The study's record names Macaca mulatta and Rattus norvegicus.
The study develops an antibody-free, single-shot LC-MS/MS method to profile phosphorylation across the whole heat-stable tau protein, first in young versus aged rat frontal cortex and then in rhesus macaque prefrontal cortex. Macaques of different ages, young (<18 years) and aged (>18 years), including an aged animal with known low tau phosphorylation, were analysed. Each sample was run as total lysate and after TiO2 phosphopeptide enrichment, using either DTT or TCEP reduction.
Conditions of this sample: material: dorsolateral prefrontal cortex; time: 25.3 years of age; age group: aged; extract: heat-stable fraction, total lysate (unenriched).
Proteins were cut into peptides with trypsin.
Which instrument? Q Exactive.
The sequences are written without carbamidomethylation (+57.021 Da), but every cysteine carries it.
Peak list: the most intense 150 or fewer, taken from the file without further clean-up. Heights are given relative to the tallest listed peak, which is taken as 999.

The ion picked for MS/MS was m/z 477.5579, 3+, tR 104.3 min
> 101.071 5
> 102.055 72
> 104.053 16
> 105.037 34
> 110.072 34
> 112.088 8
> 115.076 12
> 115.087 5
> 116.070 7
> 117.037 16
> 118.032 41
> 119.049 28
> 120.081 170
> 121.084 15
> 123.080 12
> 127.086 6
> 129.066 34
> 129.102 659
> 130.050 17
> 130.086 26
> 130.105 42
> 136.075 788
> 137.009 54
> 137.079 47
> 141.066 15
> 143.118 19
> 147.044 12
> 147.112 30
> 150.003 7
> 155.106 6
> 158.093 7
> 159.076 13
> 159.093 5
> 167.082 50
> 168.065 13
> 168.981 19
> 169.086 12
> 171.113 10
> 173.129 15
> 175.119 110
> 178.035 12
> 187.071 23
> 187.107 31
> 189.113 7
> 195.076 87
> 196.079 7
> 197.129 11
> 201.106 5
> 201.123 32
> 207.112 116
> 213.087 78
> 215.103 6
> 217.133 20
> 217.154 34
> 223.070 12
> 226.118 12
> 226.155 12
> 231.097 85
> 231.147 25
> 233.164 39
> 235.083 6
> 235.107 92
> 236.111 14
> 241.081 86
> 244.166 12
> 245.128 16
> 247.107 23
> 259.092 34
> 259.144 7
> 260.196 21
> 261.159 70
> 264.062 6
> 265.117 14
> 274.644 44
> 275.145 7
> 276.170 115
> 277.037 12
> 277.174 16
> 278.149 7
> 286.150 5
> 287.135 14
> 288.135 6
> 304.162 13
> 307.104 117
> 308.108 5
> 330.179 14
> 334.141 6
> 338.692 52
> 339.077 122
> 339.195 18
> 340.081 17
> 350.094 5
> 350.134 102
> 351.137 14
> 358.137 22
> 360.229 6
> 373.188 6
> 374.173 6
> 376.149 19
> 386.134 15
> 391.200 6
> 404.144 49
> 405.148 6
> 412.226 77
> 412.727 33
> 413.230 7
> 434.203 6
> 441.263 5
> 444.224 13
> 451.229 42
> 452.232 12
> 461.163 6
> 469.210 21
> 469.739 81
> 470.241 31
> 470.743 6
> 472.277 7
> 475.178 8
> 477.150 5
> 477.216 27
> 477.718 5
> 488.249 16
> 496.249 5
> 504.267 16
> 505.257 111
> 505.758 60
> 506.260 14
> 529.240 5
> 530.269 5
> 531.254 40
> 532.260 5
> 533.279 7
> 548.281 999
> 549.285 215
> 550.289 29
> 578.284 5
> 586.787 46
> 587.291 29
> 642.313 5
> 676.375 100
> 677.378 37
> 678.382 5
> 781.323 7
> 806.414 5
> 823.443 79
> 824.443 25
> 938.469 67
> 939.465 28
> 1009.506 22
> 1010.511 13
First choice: EEYADFKPFER (99%)
Modifications: none
Precursor mass error: +0.3 ppm
Matched intensity: 66%
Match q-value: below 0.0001
Order not fixed by the main ion series: none
Fragment matches:
a1 102.055
imm R-NH3 112.088
imm F 120.081
imm F M+1 121.084
imm Y 136.075
imm Y M+1 137.079
y1-NH3 158.093
int AD-CO 159.076
y1 175.119
int AD 187.071
int YA-CO 207.112
int PF-CO 217.133
y3^2 226.118
int KP 226.155
a2 231.097
int YA 235.107
int YA M+1 236.111
b2-H2O 241.081
int PF 245.128
b2 259.092
y4^2 274.644
y4^2 M+1 275.145
int FK 276.170
int FK M+1 277.174
y2-H2O 286.150
y2-NH3 287.135
y2 304.162
y5-NH3^2 330.179
int ADF 334.141
y5^2 338.692
y5^2 M+1 339.195
int YAD 350.134
int YAD M+1 351.137
int PFE 374.173
int DFK 391.200
b3-H2O 404.144
b3-H2O M+1 405.148
y6^2 412.226
y6^2 M+1 412.727
y6^2 M+2 413.230
y3-NH3 434.203
y3 451.229
y3 M+1 452.232
y7^2 469.739
y7^2 M+1 470.241
y7^2 M+2 470.743
b4-H2O 475.178
int DFKP 488.249
y8-H2O^2 496.249
y8^2 505.257
y8^2 M+1 505.758
y8^2 M+2 506.260
y4-H2O 530.269
y4-NH3 531.254
y4-NH3 M+1 532.260
y4 548.281
y4 M+1 549.285
y4 M+2 550.289
y9^2 586.787
y9^2 M+1 587.291
y5 676.375
y5 M+1 677.378
y5 M+2 678.382
y6-NH3 806.414
y6 823.443
y6 M+1 824.443
y7 938.469
y7 M+1 939.465
y8 1009.506
y8 M+1 1010.511